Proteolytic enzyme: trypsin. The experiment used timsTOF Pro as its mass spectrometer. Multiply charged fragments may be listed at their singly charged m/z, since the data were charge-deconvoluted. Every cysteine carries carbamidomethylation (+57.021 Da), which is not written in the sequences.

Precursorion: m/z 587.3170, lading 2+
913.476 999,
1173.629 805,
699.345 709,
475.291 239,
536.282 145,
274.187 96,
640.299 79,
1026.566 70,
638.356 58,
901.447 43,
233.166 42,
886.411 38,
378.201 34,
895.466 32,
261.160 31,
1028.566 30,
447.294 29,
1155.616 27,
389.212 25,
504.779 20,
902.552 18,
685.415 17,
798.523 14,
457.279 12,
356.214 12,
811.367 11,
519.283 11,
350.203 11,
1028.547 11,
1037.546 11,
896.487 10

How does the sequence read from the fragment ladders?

The precursor is at m/z 587.3170, its charge is 2+, and its neutral mass is 1172.619 Da.

y ladder as read from the C-terminus, with water plus a proton (19.018) as the base:
y2 274.187: +255.169 = a mass that would fit R + V
y3 389.212: +115.025 = D
y4 536.282: +147.070 = F
y5 699.345: +163.063 = Y
y 913.476: +214.131 = a mass that would fit L/I + T
y 1026.566: +113.090 = L/I
End of the y ladder to MH+: 147.06 = F

b series, N-terminal end first, starting from the mass of a proton (1.007):
b2 261.160: +260.153 = a mass that would fit F + L/I
b 475.291: +214.131 = a mass that would fit L/I + T
b 638.356: +163.065 = Y

Reading, N- to C-terminus: FL[214.131 Da]YFD[255.169 Da] (unresolved stretches are given as masses). I and L are not distinguished.

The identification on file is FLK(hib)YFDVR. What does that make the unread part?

214.131 = K(hib) (calculated 214.132)
255.169 = VR (calculated 255.170)
Whole peptide: calculated 1172.623 Da, measured 1172.619.

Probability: 0.90
Peak annotations: {"233.166": "a2+", "261.160": "b2+", "274.187": "y2+", "378.201": "K(hib)Y internal", "389.212": "y3+", "447.294": "a3+", "457.279": "b3-H2O+", "475.291": "b3+", "504.779": "y7-H2O++", "536.282": "y4+", "638.356": "b4+", "640.299": "K(hib)YFD internal", "699.345": "y5+", "895.466": "y6-H2O+", "913.476": "y6+", "1026.566": "y7+", "1173.629": "precursor+"}